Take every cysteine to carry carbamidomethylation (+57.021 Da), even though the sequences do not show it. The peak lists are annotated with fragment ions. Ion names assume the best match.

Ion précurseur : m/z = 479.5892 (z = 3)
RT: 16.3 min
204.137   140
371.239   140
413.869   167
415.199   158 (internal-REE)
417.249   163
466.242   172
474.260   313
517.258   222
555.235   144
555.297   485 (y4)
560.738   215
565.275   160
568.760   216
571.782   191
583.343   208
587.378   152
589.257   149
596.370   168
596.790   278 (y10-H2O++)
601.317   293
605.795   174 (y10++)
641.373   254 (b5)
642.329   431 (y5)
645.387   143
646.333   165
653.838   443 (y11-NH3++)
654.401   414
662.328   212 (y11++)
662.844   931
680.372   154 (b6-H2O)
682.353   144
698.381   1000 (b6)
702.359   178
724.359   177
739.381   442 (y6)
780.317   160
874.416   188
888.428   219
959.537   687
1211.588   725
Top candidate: ILREEGPSAFW(kyn)K
Confidence: 85%
Not ruled out: nothing close
Monoisotopic mass: 1435.7460 Da
Precursor error: -0.1 ppm
Share of listed intensity explained: 35%
Bond coverage: 6 of 11
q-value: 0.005
Order not fixed by the main ion series: R3-E5, A9-K12

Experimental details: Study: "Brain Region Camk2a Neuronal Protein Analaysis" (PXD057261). The biological material was derived from Mus musculus. Sample details: extract: BONCAT-labelled protein enrichment (DBCO beads). Protein cleavage by trypsin. Analysis was carried out on timsTOF Pro.